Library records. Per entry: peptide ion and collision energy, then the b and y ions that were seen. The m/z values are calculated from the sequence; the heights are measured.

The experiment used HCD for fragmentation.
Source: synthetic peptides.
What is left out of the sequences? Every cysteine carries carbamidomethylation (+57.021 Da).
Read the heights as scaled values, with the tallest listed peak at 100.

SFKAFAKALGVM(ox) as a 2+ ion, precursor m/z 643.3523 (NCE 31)
166.053 100 y1
235.108 13 b2
265.122 17 y2
322.143 18 y3
363.203 11 b3
434.240 58 b4
435.227 19 y4
506.264 11 y5
511.295 4 b10(2+)
526.302 70 y10(2+)
560.829 10 b11(2+)
581.308 19 b5
599.836 4 y11(2+)
634.359 28 y6
652.345 15 b6
705.396 30 y7
780.440 5 b7
851.477 8 b8
852.465 54 y8
923.502 65 y9
964.561 15 b9
1021.583 8 b10
1051.597 12 y10
1120.651 19 b11

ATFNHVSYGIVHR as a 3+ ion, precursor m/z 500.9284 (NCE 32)
156.593 6 y2(2+)
173.092 23 b2
175.119 31 y1
206.127 13 y3(2+)
262.669 6 y4(2+)
291.180 12 y5(2+)
312.178 43 y2
372.711 6 y6(2+)
379.185 2 b7(2+)
411.246 95 y3
416.227 2 y7(2+)
465.761 2 y8(2+)
524.330 19 y4
534.291 34 y9(2+)
571.262 12 b5
581.352 75 y5
591.312 20 y10(2+)
664.847 40 y11(2+)
670.331 15 b6
715.370 31 y12(2+)
744.415 29 y6
757.363 15 b7
831.447 100 y7
930.516 39 y8
977.448 24 b9
1067.574 8 y9
1090.532 4 b10
1181.617 1 y10

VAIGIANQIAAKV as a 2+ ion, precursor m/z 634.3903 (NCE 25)
171.113 46 b2
246.181 41 y2
284.197 25 b3
317.218 24 y3
341.218 49 b4
388.255 31 y4
454.302 22 b5
464.285 5 y9(2+)
492.795 4 y10(2+)
501.340 10 y5
525.340 10 b6
549.338 100 y11(2+)
575.851 10 b12(2+)
584.856 10 y12(2+)
629.398 5 y6
639.382 2 b7
743.441 28 y7
767.441 7 b8
814.478 82 y8
880.525 10 b9
927.562 20 y9
951.562 10 b10
984.584 91 y10
1022.599 16 b11
1097.668 20 y11
1168.705 4 y12

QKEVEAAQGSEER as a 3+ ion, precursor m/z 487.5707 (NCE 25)
175.119 3 y1
260.622 2 y4(2+)
289.132 3 y5(2+)
304.162 7 y2
307.661 2 b5(2+)
343.179 9 b6(2+)
353.162 12 y6(2+)
378.698 11 b7(2+)
386.203 1 b3
388.680 4 y7(2+)
433.204 6 y3
442.727 5 b8(2+)
471.238 1 b9(2+)
485.272 2 b4
520.236 15 y4
577.258 100 y5
579.275 3 b11(2+)
614.314 4 b5
685.352 12 b6
705.316 38 y6
756.389 13 b7
776.353 6 y7
847.390 2 y8

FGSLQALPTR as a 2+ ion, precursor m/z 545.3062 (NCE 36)
175.119 15 y1
205.097 35 b2
276.167 3 y2
292.129 40 b3
373.219 69 y3
405.213 3 b4
486.303 37 y4
533.272 1 b5
557.341 100 y5
604.309 1 b6
685.399 89 y6
798.483 20 y7
885.515 19 y8
942.537 27 y9

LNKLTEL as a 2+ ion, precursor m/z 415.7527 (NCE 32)
132.102 100 y1
228.134 20 b2
261.145 7 y2
356.229 74 b3
362.192 10 y3
469.313 26 b4
475.276 4 y4
570.361 11 b5
603.371 55 y5
699.404 25 b6
717.414 59 y6